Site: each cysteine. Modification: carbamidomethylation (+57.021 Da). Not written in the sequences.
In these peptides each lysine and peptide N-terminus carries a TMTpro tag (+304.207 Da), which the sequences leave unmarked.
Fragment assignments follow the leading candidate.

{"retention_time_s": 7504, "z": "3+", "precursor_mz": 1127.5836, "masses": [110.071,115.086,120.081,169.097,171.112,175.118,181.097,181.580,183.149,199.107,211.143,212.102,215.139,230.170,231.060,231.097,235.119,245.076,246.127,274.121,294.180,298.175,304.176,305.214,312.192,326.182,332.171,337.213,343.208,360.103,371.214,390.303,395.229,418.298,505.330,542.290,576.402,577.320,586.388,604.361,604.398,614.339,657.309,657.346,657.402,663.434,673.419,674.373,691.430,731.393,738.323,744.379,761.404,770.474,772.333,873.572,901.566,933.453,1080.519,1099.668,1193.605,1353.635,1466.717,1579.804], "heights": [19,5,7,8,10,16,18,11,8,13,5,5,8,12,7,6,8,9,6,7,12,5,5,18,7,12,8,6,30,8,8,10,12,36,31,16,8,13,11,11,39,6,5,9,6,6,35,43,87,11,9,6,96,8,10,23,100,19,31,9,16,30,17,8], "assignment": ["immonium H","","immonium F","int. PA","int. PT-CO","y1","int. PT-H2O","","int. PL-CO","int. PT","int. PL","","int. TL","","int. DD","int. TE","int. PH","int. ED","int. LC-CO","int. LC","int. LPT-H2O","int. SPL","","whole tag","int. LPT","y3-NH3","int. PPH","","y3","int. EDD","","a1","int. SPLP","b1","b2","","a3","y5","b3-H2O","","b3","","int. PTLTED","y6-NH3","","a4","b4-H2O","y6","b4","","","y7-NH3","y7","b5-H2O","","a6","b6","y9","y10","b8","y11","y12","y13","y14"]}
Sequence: LSVSPLPTLTEDDELLCLFGDSPPHPAR
ID confidence: 0.99
Formula: C144[13C]7H239N35[15N]2O48S | Calculated mass: 3379.7294 Da | Error: -0.1 ppm | Bond coverage: 17 of 27 | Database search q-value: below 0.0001 | Order taken from the database: P5-L6, P7-T8, L9-E14, G20-D21, P24-H25, P26-A27

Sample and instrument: Species sampled: Mus musculus. Recorded for this sample: material: chondrocytes; extract: total protein (unenriched); fraction: 05. Cleavage enzyme: trypsin. The spectra were recorded on Orbitrap Fusion Lumos.